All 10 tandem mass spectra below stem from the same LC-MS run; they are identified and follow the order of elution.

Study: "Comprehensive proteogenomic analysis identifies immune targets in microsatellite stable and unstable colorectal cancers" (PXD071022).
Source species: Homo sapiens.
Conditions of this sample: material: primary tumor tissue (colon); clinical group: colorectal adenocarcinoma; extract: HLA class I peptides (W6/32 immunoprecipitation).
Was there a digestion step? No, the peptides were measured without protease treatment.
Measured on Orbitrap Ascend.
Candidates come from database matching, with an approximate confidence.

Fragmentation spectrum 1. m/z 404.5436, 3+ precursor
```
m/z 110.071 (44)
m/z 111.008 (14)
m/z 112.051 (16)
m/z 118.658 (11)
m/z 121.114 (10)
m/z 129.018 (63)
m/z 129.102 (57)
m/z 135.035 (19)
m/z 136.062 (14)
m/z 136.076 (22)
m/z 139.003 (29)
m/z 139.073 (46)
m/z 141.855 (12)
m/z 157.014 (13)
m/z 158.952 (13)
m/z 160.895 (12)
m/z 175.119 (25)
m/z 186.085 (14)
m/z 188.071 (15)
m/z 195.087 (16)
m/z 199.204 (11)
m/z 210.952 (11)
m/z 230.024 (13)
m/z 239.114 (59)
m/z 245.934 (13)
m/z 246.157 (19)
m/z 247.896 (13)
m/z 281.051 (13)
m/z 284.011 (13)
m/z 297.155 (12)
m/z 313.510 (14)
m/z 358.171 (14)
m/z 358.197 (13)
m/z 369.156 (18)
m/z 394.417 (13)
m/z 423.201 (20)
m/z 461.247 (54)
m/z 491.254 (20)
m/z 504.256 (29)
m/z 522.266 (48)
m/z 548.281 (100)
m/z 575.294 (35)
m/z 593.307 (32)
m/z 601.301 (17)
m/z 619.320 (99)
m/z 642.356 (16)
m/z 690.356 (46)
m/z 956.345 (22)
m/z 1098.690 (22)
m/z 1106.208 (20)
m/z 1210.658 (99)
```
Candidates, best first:
- HTPSVAASSQAR (prob. 0.99)
Chemical formula: C49H82N18O18; Precursor error: +2.9 ppm; Protein's organism: Homo sapiens; Observed mass: 1210.609 Da; Residues the ladder does not order: H1-T2, P3-S4, S9-Q10
Fragment annotation:
175.119 → y1
246.157 → y2
461.247 → y4
548.281 → y5
619.320 → y6
690.356 → y7
239.114 → b2
423.201 → b4
522.266 → b5
593.307 → b6
297.155 → b6 2+
601.301 → y6-H2O
504.256 → b5-H2O
575.294 → b6-H2O
110.071 → imm. H

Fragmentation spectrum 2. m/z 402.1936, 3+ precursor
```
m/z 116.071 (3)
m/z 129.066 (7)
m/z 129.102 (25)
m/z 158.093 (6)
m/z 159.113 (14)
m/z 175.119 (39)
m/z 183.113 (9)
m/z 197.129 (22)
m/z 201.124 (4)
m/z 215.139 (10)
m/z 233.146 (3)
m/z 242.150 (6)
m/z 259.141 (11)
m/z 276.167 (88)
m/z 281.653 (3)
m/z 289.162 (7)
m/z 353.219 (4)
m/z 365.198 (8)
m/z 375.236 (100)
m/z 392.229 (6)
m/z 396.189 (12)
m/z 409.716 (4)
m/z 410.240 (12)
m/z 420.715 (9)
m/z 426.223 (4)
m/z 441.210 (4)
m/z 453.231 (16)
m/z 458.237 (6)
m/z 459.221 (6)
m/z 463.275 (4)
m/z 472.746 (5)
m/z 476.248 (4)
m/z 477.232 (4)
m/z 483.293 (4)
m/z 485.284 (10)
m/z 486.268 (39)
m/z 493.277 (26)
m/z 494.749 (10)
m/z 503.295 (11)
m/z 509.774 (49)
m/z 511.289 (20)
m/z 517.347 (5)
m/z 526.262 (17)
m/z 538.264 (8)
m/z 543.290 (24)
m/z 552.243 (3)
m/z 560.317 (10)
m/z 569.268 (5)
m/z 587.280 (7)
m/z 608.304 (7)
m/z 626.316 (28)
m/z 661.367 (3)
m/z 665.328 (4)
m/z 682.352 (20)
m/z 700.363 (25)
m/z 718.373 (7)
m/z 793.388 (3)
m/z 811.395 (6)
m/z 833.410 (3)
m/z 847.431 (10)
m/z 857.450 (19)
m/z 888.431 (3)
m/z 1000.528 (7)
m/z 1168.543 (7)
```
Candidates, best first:
- ESMQRFHNR (prob. 0.90)
Chemical formula: C49H77N19O15S; Precursor error: +1.9 ppm; Protein's organism: Homo sapiens; Observed mass: 1203.559 Da; Residues the ladder does not order: R5-F6
Fragment annotation:
175.119 → y1
289.162 → y2
426.223 → y3
365.198 → y5 2+
857.450 → y6
494.749 → y7 2+
538.264 → y8 2+
158.093 → y1-NH3
420.715 → y6-NH3 2+
396.189 → prec-H2O 3+

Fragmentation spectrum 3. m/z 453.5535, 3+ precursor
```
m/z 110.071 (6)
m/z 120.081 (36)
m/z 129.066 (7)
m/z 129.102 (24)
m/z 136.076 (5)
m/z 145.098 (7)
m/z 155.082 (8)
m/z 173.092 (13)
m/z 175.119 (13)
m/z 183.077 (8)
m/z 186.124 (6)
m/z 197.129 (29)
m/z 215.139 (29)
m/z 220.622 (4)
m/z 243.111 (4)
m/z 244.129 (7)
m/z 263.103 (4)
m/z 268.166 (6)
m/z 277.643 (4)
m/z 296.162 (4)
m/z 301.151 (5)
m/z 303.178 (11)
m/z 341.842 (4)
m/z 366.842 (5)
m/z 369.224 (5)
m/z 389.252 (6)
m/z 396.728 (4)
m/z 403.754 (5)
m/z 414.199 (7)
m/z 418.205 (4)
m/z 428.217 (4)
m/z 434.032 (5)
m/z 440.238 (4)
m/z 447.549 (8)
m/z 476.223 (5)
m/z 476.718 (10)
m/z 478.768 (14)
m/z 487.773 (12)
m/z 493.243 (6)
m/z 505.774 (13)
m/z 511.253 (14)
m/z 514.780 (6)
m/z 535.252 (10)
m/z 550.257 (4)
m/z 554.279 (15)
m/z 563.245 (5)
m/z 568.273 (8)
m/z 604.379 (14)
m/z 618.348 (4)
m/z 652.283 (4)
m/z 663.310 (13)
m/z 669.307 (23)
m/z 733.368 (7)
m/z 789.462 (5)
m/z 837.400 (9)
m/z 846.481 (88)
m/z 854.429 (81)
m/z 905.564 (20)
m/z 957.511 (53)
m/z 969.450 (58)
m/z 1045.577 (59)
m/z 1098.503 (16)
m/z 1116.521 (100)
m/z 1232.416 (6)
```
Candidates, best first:
- EIFDGKDNHQR (prob. 0.99)
Chemical formula: C57H87N19O20; Precursor error: +0.9 ppm; Protein's organism: Homo sapiens; Observed mass: 1357.639 Da; Residues the ladder does not order: E1-I2, G5-K6
Fragment annotation:
175.119 → y1
303.178 → y2
440.238 → y3
220.622 → y3 2+
554.279 → y4
277.643 → y4 2+
669.307 → y5
854.429 → y7
969.450 → y8
1116.521 → y9
652.283 → y5-NH3
837.400 → y7-NH3
476.223 → y8-H2O 2+
476.718 → y8-NH3 2+
1098.503 → y9-H2O
550.257 → y9-NH3 2+
215.139 → a2
447.549 → prec-H2O 3+
186.124 → int(GK)
244.129 → int(KD)
263.103 → int(FD)
301.151 → int(DGK)
110.071 → imm. H
120.081 → imm. F

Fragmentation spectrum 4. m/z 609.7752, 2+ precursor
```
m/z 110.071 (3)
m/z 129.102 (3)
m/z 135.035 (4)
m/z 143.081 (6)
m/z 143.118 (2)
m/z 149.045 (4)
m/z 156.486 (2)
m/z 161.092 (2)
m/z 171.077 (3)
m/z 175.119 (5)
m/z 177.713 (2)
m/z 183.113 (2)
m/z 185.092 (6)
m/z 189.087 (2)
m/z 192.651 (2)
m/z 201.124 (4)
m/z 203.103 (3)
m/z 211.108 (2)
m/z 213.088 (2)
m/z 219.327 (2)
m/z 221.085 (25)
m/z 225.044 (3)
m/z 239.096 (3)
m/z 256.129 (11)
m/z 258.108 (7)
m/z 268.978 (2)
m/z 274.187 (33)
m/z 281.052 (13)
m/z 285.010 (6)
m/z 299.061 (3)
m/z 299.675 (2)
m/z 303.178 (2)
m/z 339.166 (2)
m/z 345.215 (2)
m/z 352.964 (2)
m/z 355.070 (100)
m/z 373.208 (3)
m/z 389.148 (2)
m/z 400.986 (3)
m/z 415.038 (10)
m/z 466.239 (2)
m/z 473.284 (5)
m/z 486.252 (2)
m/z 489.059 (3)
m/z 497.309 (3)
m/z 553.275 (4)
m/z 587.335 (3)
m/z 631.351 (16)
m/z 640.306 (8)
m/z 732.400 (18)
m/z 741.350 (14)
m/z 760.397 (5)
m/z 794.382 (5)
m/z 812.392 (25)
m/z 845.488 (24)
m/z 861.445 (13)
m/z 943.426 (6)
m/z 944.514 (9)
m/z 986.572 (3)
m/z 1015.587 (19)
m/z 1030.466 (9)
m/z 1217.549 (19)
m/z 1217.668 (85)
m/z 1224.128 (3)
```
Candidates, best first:
- STSMATSSQYR (prob. 0.99)
Chemical formula: C48H79N15O20S; Precursor error: +1.0 ppm; Protein's organism: Homo sapiens; Observed mass: 1217.536 Da; Residues the ladder does not order: S1-T2, Q9-Y10
Fragment annotation:
175.119 → y1
466.239 → y3
553.275 → y4
640.306 → y5
741.350 → y6
812.392 → y7
943.426 → y8
1030.466 → y9
189.087 → b2
794.382 → y7-H2O
171.077 → b2-H2O
258.108 → b3-H2O
389.148 → b4-H2O
161.092 → a2
Probably co-isolated: EVQTESAGIQR (2+, m/z 609.31): y2 303.178, y4 473.284, y6 631.351, y7 760.397, y8 861.445

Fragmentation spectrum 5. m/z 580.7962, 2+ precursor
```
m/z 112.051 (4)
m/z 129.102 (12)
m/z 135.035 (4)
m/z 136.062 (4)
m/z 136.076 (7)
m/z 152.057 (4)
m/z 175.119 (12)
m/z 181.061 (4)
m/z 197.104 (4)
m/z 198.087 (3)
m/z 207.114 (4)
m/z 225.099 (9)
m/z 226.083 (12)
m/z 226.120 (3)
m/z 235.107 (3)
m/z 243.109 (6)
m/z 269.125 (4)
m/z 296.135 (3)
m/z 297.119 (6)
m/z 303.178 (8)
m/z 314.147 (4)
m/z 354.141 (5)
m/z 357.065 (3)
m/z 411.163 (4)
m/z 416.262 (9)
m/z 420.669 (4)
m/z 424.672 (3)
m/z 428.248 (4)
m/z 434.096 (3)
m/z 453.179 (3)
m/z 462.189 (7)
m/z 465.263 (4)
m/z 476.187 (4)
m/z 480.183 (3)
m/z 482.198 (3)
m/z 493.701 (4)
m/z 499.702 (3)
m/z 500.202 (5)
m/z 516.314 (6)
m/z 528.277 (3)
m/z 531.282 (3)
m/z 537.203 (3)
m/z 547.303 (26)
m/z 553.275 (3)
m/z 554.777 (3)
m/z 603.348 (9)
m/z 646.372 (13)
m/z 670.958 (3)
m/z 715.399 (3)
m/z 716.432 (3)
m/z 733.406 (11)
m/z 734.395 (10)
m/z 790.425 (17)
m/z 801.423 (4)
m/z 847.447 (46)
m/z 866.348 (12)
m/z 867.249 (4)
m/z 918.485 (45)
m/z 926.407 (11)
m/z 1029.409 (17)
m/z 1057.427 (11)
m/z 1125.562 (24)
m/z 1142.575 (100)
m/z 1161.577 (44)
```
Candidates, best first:
- QNAGGSVMIQR (prob. 0.99)
Chemical formula: C46H81N17O16S; Precursor error: +0.9 ppm; Observed mass: 1159.578 Da; Residues the ladder does not order: Q1-N2
Fragment annotation:
175.119 → y1
303.178 → y2
416.262 → y3
547.303 → y4
646.372 → y5
733.406 → y6
790.425 → y7
847.447 → y8
918.485 → y9
243.109 → b2
314.147 → b3
715.399 → y6-H2O
225.099 → b2-H2O
226.083 → b2-NH3
296.135 → b3-H2O
297.119 → b3-NH3
354.141 → b4-NH3
411.163 → b5-NH3

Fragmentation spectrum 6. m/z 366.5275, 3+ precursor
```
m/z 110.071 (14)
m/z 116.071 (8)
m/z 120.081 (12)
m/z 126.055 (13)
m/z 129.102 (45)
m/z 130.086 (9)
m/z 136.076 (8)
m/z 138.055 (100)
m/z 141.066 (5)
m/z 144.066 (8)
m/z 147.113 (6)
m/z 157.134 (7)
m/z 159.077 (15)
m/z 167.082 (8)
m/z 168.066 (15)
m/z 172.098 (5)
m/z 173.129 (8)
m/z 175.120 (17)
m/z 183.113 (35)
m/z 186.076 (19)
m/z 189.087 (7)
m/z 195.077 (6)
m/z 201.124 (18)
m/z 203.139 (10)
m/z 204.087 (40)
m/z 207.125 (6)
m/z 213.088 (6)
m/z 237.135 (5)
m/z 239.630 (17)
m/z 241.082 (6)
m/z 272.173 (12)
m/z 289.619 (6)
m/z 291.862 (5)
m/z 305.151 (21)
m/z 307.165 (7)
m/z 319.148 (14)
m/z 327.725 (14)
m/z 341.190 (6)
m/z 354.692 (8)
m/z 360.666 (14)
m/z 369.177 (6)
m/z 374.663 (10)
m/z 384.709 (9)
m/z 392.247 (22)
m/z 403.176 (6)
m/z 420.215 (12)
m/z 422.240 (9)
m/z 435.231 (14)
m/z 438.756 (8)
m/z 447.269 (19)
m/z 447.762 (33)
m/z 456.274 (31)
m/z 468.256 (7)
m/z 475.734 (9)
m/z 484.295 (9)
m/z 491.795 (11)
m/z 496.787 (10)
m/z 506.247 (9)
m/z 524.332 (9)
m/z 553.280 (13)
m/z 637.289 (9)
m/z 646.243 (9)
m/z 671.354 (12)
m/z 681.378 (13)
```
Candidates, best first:
- EVTSKMFQK (prob. 0.90)
Chemical formula: C48H80N12O15S; Precursor error: +1.8 ppm; Protein's organism: Homo sapiens; Observed mass: 1096.561 Da; Residues the ladder does not order: E1-V2, F7-Q8
Fragment annotation:
147.113 → y1
422.240 → y3
553.280 → y4
681.378 → y5
341.190 → y5 2+
384.709 → y6 2+
435.231 → y7 2+
129.102 → y1-H2O
130.086 → y1-NH3
201.124 → a2
120.081 → imm. F

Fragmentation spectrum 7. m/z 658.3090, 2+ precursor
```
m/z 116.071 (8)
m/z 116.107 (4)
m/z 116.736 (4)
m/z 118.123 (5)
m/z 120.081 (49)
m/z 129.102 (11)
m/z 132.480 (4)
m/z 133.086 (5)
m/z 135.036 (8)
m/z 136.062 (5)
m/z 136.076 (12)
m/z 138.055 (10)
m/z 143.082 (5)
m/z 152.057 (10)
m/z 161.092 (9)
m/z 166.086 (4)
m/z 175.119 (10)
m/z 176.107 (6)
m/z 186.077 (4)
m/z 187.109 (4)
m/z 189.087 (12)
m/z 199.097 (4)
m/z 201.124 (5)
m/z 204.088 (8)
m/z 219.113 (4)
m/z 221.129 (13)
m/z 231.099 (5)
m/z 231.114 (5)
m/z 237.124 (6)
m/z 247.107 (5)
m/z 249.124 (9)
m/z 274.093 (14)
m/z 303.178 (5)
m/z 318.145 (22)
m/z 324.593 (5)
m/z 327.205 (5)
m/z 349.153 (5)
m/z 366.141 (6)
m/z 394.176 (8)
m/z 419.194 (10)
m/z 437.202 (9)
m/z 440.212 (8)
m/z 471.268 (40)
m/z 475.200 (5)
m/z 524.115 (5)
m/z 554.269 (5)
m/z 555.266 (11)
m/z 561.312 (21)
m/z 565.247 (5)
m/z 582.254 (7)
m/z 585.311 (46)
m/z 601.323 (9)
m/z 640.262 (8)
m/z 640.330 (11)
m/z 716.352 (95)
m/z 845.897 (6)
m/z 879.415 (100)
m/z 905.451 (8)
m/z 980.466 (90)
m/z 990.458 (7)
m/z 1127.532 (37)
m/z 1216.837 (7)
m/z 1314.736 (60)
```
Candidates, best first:
- STFTYMNPAQR (prob. 0.99)
Chemical formula: C57H86N16O18S; Precursor error: +0.6 ppm; Protein's organism: Homo sapiens; Observed mass: 1314.603 Da; Residues the ladder does not order: S1-T2, P8-A9
Fragment annotation:
175.119 → y1
303.178 → y2
471.268 → y4
585.311 → y5
716.352 → y6
879.415 → y7
440.212 → y7 2+
980.466 → y8
1127.532 → y9
189.087 → b2
437.202 → b4
555.266 → y9-H2O 2+
318.145 → b3-H2O
419.194 → b4-H2O
582.254 → b5-H2O
161.092 → a2
221.129 → int(TF-CO)
231.114 → int(TF-H2O)
249.124 → int(TF)
120.081 → imm. F
136.076 → imm. Y

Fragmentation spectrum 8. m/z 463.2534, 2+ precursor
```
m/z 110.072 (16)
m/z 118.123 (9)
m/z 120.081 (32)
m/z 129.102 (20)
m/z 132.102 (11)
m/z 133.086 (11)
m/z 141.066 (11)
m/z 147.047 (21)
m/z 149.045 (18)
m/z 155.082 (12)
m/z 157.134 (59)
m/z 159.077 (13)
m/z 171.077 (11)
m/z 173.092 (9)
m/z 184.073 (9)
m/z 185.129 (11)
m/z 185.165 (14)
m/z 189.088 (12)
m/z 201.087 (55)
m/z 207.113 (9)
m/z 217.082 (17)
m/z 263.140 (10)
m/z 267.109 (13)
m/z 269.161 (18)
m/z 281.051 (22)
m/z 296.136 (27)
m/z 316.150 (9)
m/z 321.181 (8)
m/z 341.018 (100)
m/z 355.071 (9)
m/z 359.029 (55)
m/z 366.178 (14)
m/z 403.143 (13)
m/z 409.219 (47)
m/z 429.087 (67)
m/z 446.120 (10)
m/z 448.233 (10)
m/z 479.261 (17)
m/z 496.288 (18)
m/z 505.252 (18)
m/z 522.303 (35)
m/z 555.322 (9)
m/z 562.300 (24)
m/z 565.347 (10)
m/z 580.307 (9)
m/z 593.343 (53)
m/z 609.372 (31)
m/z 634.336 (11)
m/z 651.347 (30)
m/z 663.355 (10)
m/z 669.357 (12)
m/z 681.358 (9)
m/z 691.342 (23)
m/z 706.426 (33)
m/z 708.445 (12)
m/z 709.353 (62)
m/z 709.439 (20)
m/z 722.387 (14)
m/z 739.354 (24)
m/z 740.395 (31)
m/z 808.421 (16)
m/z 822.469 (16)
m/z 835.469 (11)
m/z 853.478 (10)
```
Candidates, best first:
- HEVLTEVV (prob. 0.90)
Chemical formula: C41H68N10O14; Precursor error: +0.6 ppm; Protein's organism: Homo sapiens; Observed mass: 924.492 Da; Residues the ladder does not order: H1-E2
Fragment annotation:
267.109 → b2
366.178 → b3
479.261 → b4
580.307 → b5
709.353 → b6
808.421 → b7
562.300 → b5-H2O
691.342 → b6-H2O
681.358 → a6
110.072 → imm. H

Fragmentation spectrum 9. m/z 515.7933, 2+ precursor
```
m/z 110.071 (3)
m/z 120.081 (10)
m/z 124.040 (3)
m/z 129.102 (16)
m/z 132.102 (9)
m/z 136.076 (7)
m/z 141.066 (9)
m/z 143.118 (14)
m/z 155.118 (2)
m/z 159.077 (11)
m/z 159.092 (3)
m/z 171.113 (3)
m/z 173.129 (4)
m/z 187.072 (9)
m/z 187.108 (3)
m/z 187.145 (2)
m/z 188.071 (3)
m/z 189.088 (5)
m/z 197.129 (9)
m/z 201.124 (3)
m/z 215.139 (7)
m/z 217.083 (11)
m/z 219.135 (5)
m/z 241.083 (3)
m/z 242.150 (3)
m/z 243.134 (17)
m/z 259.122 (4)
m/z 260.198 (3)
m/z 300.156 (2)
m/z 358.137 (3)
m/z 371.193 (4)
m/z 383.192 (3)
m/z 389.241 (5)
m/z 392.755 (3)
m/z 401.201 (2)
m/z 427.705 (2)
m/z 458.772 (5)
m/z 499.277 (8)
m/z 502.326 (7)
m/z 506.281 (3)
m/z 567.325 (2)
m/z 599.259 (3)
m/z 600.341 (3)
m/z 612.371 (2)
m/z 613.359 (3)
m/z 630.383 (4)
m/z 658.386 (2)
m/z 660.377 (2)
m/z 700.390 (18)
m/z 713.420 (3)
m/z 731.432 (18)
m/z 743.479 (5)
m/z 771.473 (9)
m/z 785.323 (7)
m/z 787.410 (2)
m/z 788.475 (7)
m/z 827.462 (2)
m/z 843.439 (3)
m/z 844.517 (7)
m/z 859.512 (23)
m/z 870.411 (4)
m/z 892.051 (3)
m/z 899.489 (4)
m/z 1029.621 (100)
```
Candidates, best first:
- GELTQLKEL (prob. 0.99)
Chemical formula: C45H79N11O16; Precursor error: +1.4 ppm; Protein's organism: Homo sapiens; Observed mass: 1029.572 Da; Residues the ladder does not order: G1-E2, K7-E8
Fragment annotation:
132.102 → y1
389.241 → y3
502.326 → y4
630.383 → y5
731.432 → y6
844.517 → y7
187.072 → b2
300.156 → b3
401.201 → b4
899.489 → b8
243.134 → y2-H2O
612.371 → y5-H2O
613.359 → y5-NH3
713.420 → y6-H2O
383.192 → b4-H2O
159.077 → a2

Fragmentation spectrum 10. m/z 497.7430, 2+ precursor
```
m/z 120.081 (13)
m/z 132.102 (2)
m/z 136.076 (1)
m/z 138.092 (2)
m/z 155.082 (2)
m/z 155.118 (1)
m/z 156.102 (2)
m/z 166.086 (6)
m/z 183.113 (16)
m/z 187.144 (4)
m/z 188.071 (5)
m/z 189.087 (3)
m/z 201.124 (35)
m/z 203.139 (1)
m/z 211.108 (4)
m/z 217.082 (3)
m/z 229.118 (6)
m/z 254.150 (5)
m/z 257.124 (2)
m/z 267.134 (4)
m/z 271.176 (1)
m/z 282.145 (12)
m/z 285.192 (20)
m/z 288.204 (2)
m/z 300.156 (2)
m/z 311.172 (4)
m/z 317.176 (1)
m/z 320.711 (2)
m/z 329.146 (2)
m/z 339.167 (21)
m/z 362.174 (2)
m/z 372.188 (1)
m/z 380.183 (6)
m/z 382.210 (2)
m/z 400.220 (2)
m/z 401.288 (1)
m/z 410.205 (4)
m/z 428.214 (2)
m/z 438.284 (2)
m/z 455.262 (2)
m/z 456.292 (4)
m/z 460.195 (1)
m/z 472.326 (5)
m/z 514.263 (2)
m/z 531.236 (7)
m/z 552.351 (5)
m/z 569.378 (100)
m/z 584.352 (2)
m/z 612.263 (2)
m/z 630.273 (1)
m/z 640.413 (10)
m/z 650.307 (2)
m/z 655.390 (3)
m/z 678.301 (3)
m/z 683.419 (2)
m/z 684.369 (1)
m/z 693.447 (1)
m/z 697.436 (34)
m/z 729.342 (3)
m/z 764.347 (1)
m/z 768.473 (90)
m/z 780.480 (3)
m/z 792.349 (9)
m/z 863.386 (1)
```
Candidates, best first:
- RDGMAFNAL (prob. 0.90)
Chemical formula: C42H67N13O13S; Precursor error: +1.3 ppm; Protein's organism: Homo sapiens; Observed mass: 993.471 Da; Residues the ladder does not order: R1-M4
Fragment annotation:
132.102 → y1
203.139 → y2
317.176 → y3
460.195 → b4
531.236 → b5
678.301 → b6
792.349 → b7
863.386 → b8
300.156 → y3-NH3
650.307 → a6
764.347 → a7
120.081 → imm. F